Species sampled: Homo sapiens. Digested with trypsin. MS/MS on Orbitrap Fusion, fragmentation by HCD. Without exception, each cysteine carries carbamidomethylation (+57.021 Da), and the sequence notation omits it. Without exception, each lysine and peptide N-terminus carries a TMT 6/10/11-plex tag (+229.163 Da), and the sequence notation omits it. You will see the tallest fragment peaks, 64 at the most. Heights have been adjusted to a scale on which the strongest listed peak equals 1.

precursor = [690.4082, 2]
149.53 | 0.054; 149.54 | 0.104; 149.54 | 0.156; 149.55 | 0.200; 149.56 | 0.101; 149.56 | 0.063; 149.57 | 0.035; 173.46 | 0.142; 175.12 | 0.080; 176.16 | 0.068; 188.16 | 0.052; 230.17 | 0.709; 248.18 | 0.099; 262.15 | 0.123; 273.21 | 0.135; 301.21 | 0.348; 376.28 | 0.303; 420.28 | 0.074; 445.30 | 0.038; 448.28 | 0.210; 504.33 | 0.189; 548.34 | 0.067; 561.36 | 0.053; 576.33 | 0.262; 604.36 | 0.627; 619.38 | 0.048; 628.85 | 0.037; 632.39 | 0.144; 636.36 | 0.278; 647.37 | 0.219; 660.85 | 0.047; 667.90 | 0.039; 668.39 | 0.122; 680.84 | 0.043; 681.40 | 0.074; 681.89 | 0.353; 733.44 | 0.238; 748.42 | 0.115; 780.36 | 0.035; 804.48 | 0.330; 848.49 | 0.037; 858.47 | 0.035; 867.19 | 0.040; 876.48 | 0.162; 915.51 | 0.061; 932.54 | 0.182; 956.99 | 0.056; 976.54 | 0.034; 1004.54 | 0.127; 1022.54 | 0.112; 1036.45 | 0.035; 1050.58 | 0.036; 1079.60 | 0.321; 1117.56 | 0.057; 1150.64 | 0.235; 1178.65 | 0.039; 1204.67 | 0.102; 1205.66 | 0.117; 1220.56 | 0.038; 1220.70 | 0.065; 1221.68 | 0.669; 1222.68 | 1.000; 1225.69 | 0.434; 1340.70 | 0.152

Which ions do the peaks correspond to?
230.17,whole tag
681.89,prec-NH3 2+
301.21,b1
804.48,y5
1079.60,y7
376.28,y1
576.33,b3
733.44,y4
647.37,b4
448.28,b2
504.33,y2
932.54,y6
876.48,b6
632.39,y3
273.21,a1
1004.54,b7
748.42,b5
681.40,prec-H2O 2+
420.28,a2
548.34,a3
915.51,y6-NH3
619.38,a4
848.49,a6
858.47,b6-H2O
976.54,a7

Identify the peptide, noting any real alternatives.
AFQATQQK
Assignment confidence: confident, 99%
Also possible: none close

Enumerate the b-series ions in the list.
b1, b2, b3, b4, b5, b6 and b7.

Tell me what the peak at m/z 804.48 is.
m/z 804.48 is assigned as y5, that is, the last 5 residues (ATQQK), charge 1+.

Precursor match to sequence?
A theoretical m/z of 690.4060 puts the error at +3.2 ppm.

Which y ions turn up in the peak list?
y1, y2, y3, y4, y5, y6 and y7.